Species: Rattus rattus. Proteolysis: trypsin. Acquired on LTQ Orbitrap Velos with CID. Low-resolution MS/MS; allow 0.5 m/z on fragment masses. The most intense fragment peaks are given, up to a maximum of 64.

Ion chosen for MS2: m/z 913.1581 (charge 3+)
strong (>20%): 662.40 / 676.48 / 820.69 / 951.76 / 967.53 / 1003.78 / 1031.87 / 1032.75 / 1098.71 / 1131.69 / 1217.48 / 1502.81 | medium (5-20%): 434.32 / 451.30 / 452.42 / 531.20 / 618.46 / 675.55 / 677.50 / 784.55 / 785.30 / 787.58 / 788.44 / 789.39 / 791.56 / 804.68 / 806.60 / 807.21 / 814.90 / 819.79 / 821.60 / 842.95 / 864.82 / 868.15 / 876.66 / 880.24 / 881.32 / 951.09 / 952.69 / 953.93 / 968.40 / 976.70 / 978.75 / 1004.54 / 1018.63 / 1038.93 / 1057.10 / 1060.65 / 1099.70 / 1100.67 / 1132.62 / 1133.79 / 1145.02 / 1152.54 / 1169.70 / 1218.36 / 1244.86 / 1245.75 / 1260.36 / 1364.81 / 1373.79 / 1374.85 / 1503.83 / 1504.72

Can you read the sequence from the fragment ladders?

The precursor's neutral mass is 2736.452 Da, given m/z 913.1581 and charge 3+.

y series read C-terminus first; origin at water plus a proton (19.018):
y1 451.30: +432.28 = K(+304.21)
y3 676.48: +225.18 = a gap consistent with P + Q
y4 804.68: +128.20 = Q
y5 951.76: +147.08 = F
y6 1098.71: +146.95 = F
y8 1364.81: +266.10 = a gap consistent with E + H
Step from the final y ion to the whole peptide (MH+): 1372.65 = an unread stretch

b ions in order from the N-terminus, measured from a proton (1.007):
b1 434.32: +433.31 = E with the terminal +304.21
b3 662.40: +228.08 = a gap consistent with D + L/I, or E + V, or M + P, or N + N
b4 791.56: +129.16 = E
b6 1003.78: +212.22 = a gap consistent with D + P, or L/I + V
b7 1060.65: +56.87 = G
b8 1131.69: +71.04 = A
b9 1244.86: +113.17 = L/I
b10 1373.79: +128.93 = E
b11 1502.81: +129.02 = E

The complement of y 1098.71 lies 136.95 from b 1502.81: H

That gives [iTRAQ8plex]-E[228.08 Da]E[212.22 Da]GALEEHFFQ[225.18 Da]K[iTRAQ8plex]; these steps do not settle the rest. Any L could be I.

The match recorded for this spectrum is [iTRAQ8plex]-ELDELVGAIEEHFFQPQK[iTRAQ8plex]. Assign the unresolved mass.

228.08 = LD (calculated 228.111)
212.22 = LV (calculated 212.152)
225.18 = PQ (calculated 225.111)
The whole peptide comes to 2736.458 Da, against 2736.452 measured.

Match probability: 0.99
Ion assignments: y1 = 451.30 | y3 = 676.48 | y4 = 804.68 | y5 = 951.76 | y6 = 1098.71 | y7++ = 618.46 | y8 = 1364.81 | y12++ = 868.15 | y15++ = 1038.93 | y17++ = 1152.54 | b1 = 434.32 | b3 = 662.40 | b4 = 791.56 | b6 = 1003.78 | b7 = 1060.65 | b8 = 1131.69 | b9 = 1244.86 | b10 = 1373.79 | b11 = 1502.81 | b12++ = 820.69 | b14++ = 967.53 | b15++ = 1031.87 | y4-NH3 = 787.58 | a5 = 876.66 | y3 isotope = 677.50 | y4-NH3 isotope = 788.44 | y5 isotope = 952.69 | y6 isotope = 1099.70 | b8 isotope = 1132.62 | b9 isotope = 1245.75 | b10 isotope = 1374.85 | b11 isotope = 1503.83